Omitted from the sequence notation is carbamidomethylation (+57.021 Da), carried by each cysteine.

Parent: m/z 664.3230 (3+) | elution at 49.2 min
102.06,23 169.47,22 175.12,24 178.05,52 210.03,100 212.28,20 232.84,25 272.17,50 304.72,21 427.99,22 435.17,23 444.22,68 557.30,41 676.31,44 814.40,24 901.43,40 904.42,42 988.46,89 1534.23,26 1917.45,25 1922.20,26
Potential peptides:
1) QM(+15.99)GFPVVEVSSEQIGPDR 90%
PTMs: oxidation on M2
Formula: C85H135N23O30S
Mass error: +0.3 ppm
Explained intensity: 49%
Cleavages seen: 8 of 17
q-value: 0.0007
Stretches of unproven order: Q1-V6, V7-E8, E12-Q13, G15-D17
Peak labels: 175.12 y1; 444.22 y4; 557.30 y5; 814.40 y7; 901.43 y8; 988.46 y9; 676.31 b6; 904.42 b8; 102.06 immonium E

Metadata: Protease used: trypsin. Data were collected with HCD fragmentation on Q Exactive.